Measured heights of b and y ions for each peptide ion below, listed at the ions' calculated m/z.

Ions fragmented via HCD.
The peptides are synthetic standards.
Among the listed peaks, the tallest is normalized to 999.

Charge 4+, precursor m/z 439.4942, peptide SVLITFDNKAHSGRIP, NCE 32
116.071 / 126 (y1)
187.108 / 331 (b2)
229.155 / 294 (y2)
433.254 / 138 (y8(2+))
442.277 / 98 (y4)
448.234 / 125 (y12(3+))
490.275 / 314 (y9(2+))
529.309 / 432 (y5)
547.789 / 343 (y10(2+))
621.323 / 436 (y11(2+))
666.368 / 474 (y6)
671.847 / 999 (y12(2+))
728.389 / 132 (y13(2+))
737.405 / 502 (y7)

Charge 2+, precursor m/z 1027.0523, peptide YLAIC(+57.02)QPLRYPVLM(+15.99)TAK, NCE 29
147.113 / 240 (y1)
218.150 / 233 (y2)
277.155 / 645 (b2)
319.198 / 395 (y3)
348.192 / 999 (b3)
461.276 / 211 (b4)
466.233 / 383 (y4)
579.317 / 214 (y5)
737.897 / 227 (b12(2+))
775.438 / 276 (y7)
867.957 / 154 (b14(2+))
888.979 / 334 (y15(2+))
938.502 / 179 (y8)
1115.603 / 312 (b9)
1278.666 / 367 (b10)
1304.740 / 366 (y11)
1474.787 / 399 (b12)
1587.872 / 391 (b13)
1592.829 / 220 (y13)

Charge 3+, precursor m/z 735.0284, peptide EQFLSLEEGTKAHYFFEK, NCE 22
147.113 / 44 (y1)
258.108 / 253 (b2)
405.177 / 96 (b3)
518.261 / 25 (b4)
570.292 / 27 (y4)
614.311 / 41 (y10(2+))
678.833 / 74 (y11(2+))
733.356 / 23 (y5)
735.865 / 999 (b13(2+))
743.354 / 122 (y12(2+))
799.896 / 204 (y13(2+))
843.412 / 697 (y14(2+))
847.420 / 90 (b7)
899.954 / 346 (y15(2+))
964.465 / 86 (b16(2+))
973.488 / 559 (y16(2+))
1028.986 / 44 (b17(2+))

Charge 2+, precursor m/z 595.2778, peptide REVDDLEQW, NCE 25
205.097 / 470 (y1)
286.151 / 10 (b2)
308.140 / 8 (b5(2+))
333.156 / 185 (y2)
364.682 / 54 (b6(2+))
385.219 / 29 (b3)
429.204 / 108 (b7(2+))
462.198 / 19 (y3)
493.233 / 12 (b8(2+))
500.246 / 51 (b4)
615.273 / 330 (b5)
728.357 / 623 (b6)
857.400 / 961 (b7)
985.458 / 999 (b8)

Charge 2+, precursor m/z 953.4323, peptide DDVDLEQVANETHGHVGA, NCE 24
231.061 / 94 (b2)
246.145 / 47 (y3)
330.130 / 106 (b3)
383.204 / 36 (y4)
440.225 / 169 (y5)
445.157 / 432 (b4)
558.241 / 353 (b5)
577.284 / 190 (y6)
610.294 / 47 (y12(2+))
674.816 / 128 (y13(2+))
678.332 / 192 (y7)
687.283 / 389 (b6)
731.358 / 296 (y14(2+))
788.871 / 304 (y15(2+))
807.374 / 156 (y8)
815.342 / 251 (b7)
830.864 / 739 (b15(2+))
838.405 / 241 (y16(2+))
880.398 / 695 (b16(2+))
895.919 / 91 (y17(2+))
908.908 / 250 (b17(2+))
914.410 / 386 (b8)
921.417 / 473 (y9)
985.447 / 140 (b9)
992.454 / 999 (y10)
1091.523 / 376 (y11)
1099.490 / 32 (b10)
1219.581 / 317 (y12)
1228.533 / 64 (b11)
1329.580 / 17 (b12)
1348.624 / 168 (y13)
1461.708 / 26 (y14)
1466.639 / 29 (b13)

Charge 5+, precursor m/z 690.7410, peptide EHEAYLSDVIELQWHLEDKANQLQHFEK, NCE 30
147.113 / 227 (y1)
267.109 / 224 (b2)
276.155 / 72 (y2)
396.151 / 209 (b3)
423.224 / 172 (y3)
467.188 / 342 (b4)
473.201 / 51 (b8(2+))
557.786 / 75 (y9(2+))
560.283 / 235 (y4)
579.629 / 62 (y14(3+))
621.833 / 105 (y10(2+))
630.252 / 999 (b5)
641.655 / 78 (y15(3+))
655.323 / 45 (b16(3+))
679.347 / 174 (y11(2+))
684.341 / 95 (y16(3+))
688.341 / 141 (y5)
722.036 / 285 (y17(3+))
743.336 / 469 (b6)
743.868 / 114 (y12(2+))
765.050 / 406 (y18(3+))
800.410 / 255 (y13(2+))
801.425 / 300 (y6)
802.745 / 485 (y19(3+))
830.368 / 47 (b7)
835.768 / 83 (y20(3+))
868.939 / 463 (y14(2+))
874.110 / 57 (y21(3+))
929.484 / 84 (y7)
945.395 / 522 (b8)
961.979 / 348 (y15(2+))
1026.008 / 150 (y16(2+))
1043.527 / 134 (y8)
1044.463 / 204 (b9)
1082.550 / 266 (y17(2+))
1114.564 / 120 (y9)
1147.072 / 160 (y18(2+))
1203.614 / 80 (y19(2+))
1242.659 / 62 (y10)
1357.686 / 43 (y11)

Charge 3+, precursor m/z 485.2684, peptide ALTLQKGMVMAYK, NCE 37
147.113 / 999 (y1)
185.128 / 766 (b2)
286.176 / 97 (b3)
310.176 / 949 (y2)
381.213 / 601 (y3)
464.243 / 94 (y8(2+))
512.254 / 692 (y4)
528.272 / 56 (y9(2+))
584.815 / 71 (y10(2+))
611.322 / 311 (y5)
635.338 / 120 (y11(2+))
742.363 / 170 (y6)
799.384 / 980 (y7)
927.479 / 628 (y8)
1055.538 / 157 (y9)

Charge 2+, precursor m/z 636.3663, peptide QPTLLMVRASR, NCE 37
175.119 / 999 (y1)
226.119 / 145 (b2)
262.151 / 115 (y2)
327.166 / 81 (b3)
333.188 / 256 (y3)
489.289 / 114 (y4)
523.811 / 107 (y9(2+))
549.310 / 311 (b10(2+))
553.334 / 112 (b5)
572.337 / 671 (y10(2+))
719.398 / 185 (y6)
783.443 / 190 (b7)
832.482 / 246 (y7)
1046.614 / 260 (y9)
1097.614 / 254 (b10)
1143.667 / 104 (y10)

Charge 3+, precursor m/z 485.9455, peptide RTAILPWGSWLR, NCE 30
175.119 / 76 (y1)
278.184 / 8 (b5(2+))
288.203 / 39 (y2)
326.711 / 22 (b6(2+))
329.193 / 74 (b3)
442.277 / 582 (b4)
451.238 / 289 (y7(2+))
474.282 / 57 (y3)
555.361 / 999 (b5)
561.314 / 102 (y4)
618.336 / 742 (y5)
652.414 / 10 (b6)
804.415 / 379 (y6)
838.493 / 10 (b7)
901.468 / 329 (y7)

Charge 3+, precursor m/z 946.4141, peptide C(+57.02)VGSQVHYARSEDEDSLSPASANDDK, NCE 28
147.113 / 123 (y1)
260.106 / 390 (b2)
262.140 / 426 (y2)
317.128 / 188 (b3)
409.188 / 166 (y8(2+))
562.247 / 141 (y5)
631.287 / 146 (b6)
649.279 / 117 (y6)
687.815 / 157 (b12(2+))
720.316 / 122 (y7)
745.328 / 369 (b13(2+))
768.346 / 256 (b7)
809.849 / 219 (b14(2+))
817.369 / 999 (y8)
867.363 / 474 (b15(2+))
904.401 / 776 (y9)
910.879 / 207 (b16(2+))
953.917 / 519 (y18(2+))
967.421 / 349 (b17(2+))
1002.446 / 474 (b9)
1010.937 / 764 (b18(2+))
1035.448 / 302 (y19(2+))
1094.982 / 170 (b20(2+))
1103.978 / 670 (y20(2+))
1153.512 / 378 (y21(2+))
1289.568 / 716 (y24(2+))
1348.586 / 219 (y13)

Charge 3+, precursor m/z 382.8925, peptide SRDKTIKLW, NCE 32
180.087 / 4 (b3(2+))
205.097 / 535 (y1)
244.140 / 241 (b2)
280.184 / 19 (y4(2+))
294.659 / 281 (b5(2+))
318.181 / 381 (y2)
330.708 / 19 (y5(2+))
351.201 / 43 (b6(2+))
359.167 / 648 (b3)
394.755 / 15 (y6(2+))
415.248 / 330 (b7(2+))
446.276 / 515 (y3)
471.790 / 271 (b8(2+))
487.262 / 999 (b4)
559.360 / 224 (y4)
588.310 / 152 (b5)
660.408 / 42 (y5)
701.394 / 286 (b6)
829.489 / 77 (b7)

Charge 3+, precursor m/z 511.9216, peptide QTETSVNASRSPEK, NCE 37
147.113 / 439 (y1)
187.108 / 121 (y3(2+))
230.114 / 73 (b2)
276.155 / 29 (y2)
352.190 / 41 (y6(2+))
359.156 / 16 (b3)
373.208 / 152 (y3)
387.709 / 142 (y7(2+))
444.730 / 604 (y8(2+))
460.240 / 90 (y4)
494.265 / 369 (y9(2+))
537.781 / 579 (y10(2+))
547.236 / 22 (b5)
581.278 / 11 (b11(2+))
588.304 / 469 (y11(2+))
616.341 / 95 (y5)
646.304 / 78 (b6)
652.826 / 146 (y12(2+))
694.326 / 54 (b13(2+))
703.373 / 528 (y6)
760.347 / 148 (b7)
774.410 / 499 (y7)
888.453 / 999 (y8)
987.522 / 153 (y9)
1074.554 / 113 (y10)
1175.601 / 36 (y11)

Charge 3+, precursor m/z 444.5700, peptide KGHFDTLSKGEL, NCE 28
132.102 / 216 (y1)
162.095 / 12 (b3(2+))
186.124 / 14 (b2)
235.629 / 16 (b4(2+))
267.150 / 13 (y5(2+))
293.143 / 371 (b5(2+))
318.166 / 11 (y3)
323.183 / 193 (b3)
323.692 / 85 (y6(2+))
343.666 / 183 (b6(2+))
374.216 / 43 (y7(2+))
400.208 / 144 (b7(2+))
443.725 / 39 (b8(2+))
446.261 / 122 (y4)
470.251 / 49 (b4)
507.772 / 25 (b9(2+))
533.293 / 999 (y5)
536.283 / 38 (b10(2+))
585.278 / 104 (b5)
600.804 / 172 (b11(2+))
602.304 / 98 (y11(2+))
646.377 / 286 (y6)
686.326 / 153 (b6)
747.425 / 224 (y7)
799.410 / 26 (b7)
862.452 / 66 (y8)
886.442 / 33 (b8)